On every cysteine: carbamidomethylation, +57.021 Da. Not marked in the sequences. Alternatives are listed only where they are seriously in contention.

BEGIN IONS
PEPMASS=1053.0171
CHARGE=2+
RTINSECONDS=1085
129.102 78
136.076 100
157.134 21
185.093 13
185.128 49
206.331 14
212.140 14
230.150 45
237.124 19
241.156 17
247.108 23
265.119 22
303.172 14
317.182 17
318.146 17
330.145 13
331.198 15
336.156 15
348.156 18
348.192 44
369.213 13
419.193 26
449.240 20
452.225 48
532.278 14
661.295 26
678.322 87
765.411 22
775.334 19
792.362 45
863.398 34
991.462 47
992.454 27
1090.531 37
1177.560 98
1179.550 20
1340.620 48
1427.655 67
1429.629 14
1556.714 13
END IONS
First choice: IAYTTKSYSVQANPEGGRY, probability 99%
Mods: none | Calculated monoisotopic mass: 2104.0225 Da | Explained intensity: 78% | From protein: Multifunctional fusion protein (rbcS, A0T0E2) | Location: 121-139 | Measured neutral mass: 2104.020 Da
Fragment matches: 136.08 immonium Y | 157.13 a2 | 185.13 b2 | 212.14 TK-H2O internal | 230.15 TK internal | 237.12 YT-CO internal | 247.11 YT-H2O internal | 265.12 YT internal | 317.18 TKS internal | 318.15 AYT-H2O internal | 331.20 TTK internal | 336.16 AYT internal | 348.19 b3 | 449.24 b4 | 452.23 y4 | 532.28 b5-H2O | 661.30 y6-NH3 | 678.32 y6 | 765.41 b7 | 775.33 y7-NH3 | 792.36 y7 | 863.40 y8 | 991.46 y9 | 1090.53 y10 | 1177.56 y11 | 1340.62 y12 | 1427.66 y13

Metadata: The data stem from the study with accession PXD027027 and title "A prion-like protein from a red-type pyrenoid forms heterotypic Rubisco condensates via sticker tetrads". Sample origin: Phaeodactylum tricornutum CCAP 1055/1. Co-immunoprecipitation of Rubisco from the diatom Phaeodactylum tricornutum was used to identify Rubisco-interacting proteins that could scaffold the pyrenoid, leading to the linker protein PYCO1. Pull-downs with an anti-Rubisco large subunit antibody were done with or without prior in vivo crosslinking with DSP to capture transient interactions. Recorded for this sample: strain: CCAP 1055/1; material: cells, soluble lysate fraction; extract: anti-Rubisco co-immunoprecipitation; treatment: DSP crosslinking. Digestion was done with trypsin. Fragmentation: HCD; instrument: Q Exactive.